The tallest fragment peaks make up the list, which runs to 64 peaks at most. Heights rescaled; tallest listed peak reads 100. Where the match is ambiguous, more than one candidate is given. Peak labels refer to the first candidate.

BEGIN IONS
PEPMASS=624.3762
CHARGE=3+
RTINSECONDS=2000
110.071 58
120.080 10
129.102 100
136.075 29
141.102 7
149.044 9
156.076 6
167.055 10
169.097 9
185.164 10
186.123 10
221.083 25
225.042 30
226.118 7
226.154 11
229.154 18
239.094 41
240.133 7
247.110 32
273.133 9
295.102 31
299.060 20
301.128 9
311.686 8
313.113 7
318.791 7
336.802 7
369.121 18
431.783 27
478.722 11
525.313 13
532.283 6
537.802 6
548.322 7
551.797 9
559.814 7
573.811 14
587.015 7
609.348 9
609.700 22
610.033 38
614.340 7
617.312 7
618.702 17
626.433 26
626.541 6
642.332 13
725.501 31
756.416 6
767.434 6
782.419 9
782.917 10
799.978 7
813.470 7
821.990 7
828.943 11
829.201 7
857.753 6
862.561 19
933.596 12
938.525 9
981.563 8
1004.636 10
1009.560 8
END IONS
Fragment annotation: 110.071 imm(H) | 229.154 y2 | 431.783 y7²⁺ | 573.811 b10²⁺ | 614.340 b11-H2O²⁺ | 618.702 precursor-NH3³⁺ | 626.433 y5 | 642.332 b5 | 725.501 y6 | 813.470 b14-NH3²⁺ | 821.990 b14²⁺ | 862.561 y7 | 933.596 y8 | 938.525 b8 | 981.563 a9 | 1004.636 y9 | 1009.560 b9
Peptide candidates: {"TPRWTPKAAHVLRKPI": "90%"}
Formula: C87H143N27O19; Calculated mass: 1870.1054 Da; Share of listed intensity explained: 30%; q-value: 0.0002; Protein's organism: Homo sapiens

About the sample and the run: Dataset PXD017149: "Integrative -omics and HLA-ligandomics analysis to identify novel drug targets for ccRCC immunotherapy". Sample: Homo sapiens. Recorded for this sample: material: tumor tissue; clinical group: clear cell renal cell carcinoma; extract: HLA class II peptides (Tü39 and L243 immunoprecipitation). These peptides were analyzed without prior protease digestion. The measurements used LTQ Orbitrap as the mass spectrometer and HCD for fragmentation.